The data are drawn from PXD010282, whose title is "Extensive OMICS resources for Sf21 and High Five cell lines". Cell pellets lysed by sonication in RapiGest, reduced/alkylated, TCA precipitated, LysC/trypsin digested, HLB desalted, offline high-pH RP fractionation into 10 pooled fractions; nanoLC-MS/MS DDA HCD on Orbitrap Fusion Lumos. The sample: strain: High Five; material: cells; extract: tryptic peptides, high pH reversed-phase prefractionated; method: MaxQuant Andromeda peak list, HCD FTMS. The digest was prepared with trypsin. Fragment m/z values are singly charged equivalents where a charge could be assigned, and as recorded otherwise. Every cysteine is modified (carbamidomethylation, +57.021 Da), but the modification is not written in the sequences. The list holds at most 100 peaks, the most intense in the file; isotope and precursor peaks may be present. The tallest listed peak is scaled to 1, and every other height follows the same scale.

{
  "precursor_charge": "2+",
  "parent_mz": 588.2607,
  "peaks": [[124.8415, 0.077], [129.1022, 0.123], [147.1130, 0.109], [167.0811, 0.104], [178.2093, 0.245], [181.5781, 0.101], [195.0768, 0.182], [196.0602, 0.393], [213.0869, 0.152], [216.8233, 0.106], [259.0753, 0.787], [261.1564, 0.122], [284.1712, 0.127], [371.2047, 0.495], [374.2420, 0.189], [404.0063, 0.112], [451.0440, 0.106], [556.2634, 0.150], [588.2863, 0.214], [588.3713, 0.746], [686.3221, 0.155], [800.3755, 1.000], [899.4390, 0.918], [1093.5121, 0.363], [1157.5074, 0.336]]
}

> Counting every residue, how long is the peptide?
Peptide length = 9 residues.

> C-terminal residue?
Lysine, i.e. K.

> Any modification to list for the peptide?
Yes, this peptide has oxidation on M2.

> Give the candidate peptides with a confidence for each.
EM(+15.99)VNEWSHK [confident]

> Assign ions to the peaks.
y1-H2O at 129.1022; y1 at 147.1130; b2-CH4SO at 213.0869; b2-H2O at 259.0753; y2 at 284.1712; y3 at 371.2047; parent-CH4SO(2+) at 556.2634; y5 at 686.3221; y6 at 800.3755; y7 at 899.4390

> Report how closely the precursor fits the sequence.
The calculated m/z equals 588.2611; accordingly, the error equals -0.7 ppm.

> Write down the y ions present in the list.
y1, y2, y3, y5, y6 and y7.

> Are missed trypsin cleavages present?
Missed cleavages: none.

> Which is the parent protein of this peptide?
Charged multivesicular body protein 3 (Vps24, A0A1V0JHV4, Spodoptera frugiperda), residues 14 to 22 (other genes whose proteins hold it: 1).